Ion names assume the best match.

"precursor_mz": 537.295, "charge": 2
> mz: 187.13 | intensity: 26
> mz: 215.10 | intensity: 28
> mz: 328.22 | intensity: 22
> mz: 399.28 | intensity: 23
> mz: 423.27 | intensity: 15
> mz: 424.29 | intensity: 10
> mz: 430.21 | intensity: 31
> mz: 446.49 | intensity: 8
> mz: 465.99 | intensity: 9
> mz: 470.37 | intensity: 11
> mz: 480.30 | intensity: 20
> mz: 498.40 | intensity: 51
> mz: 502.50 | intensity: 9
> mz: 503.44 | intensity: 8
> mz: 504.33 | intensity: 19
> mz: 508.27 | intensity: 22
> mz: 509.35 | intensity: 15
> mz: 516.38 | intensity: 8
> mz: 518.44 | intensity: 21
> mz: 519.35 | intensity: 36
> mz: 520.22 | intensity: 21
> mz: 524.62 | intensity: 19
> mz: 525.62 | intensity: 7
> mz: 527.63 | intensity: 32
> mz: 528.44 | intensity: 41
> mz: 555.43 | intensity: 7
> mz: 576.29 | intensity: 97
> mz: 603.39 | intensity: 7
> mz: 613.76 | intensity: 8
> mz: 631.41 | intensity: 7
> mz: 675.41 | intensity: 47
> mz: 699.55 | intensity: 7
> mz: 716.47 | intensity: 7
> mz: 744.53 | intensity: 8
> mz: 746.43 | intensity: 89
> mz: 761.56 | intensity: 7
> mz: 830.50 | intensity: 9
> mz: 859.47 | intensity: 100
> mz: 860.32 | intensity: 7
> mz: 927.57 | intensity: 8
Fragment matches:
187.13,a2
215.10,b2
328.22,b3
399.28,b4
430.21,y8++
470.37,a5
480.30,b5-H2O
498.40,b5
519.35,y4
528.44,precursor-H2O++
555.43,b6
576.29,y5
675.41,y6
746.43,y7
859.47,y8
860.32,y8 iso1
927.57,b9
Top candidate: TLIAVGDEQK
P(correct): 99%
Alternatives: -
Mods: none | Formula: C46H80N12O17 | Bond coverage: 6 of 9 | Observed mass: 1072.575 Da | Stretches of unproven order: T1-L2, D7-Q9

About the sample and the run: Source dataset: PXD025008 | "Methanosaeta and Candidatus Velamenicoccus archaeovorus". Conditions of this sample: run type: fraction series; organism: Methanosaeta and Candidatus Velamenicoccus archaeovorus (enrichment culture); material: cells; medium: methanogenic medium with limonene as carbon source; fraction: gel slice 10. Protease: trypsin. Note that the data were acquired on LTQ Orbitrap Velos with CID fragmentation. Fragment m/z values are accurate only to about 0.5.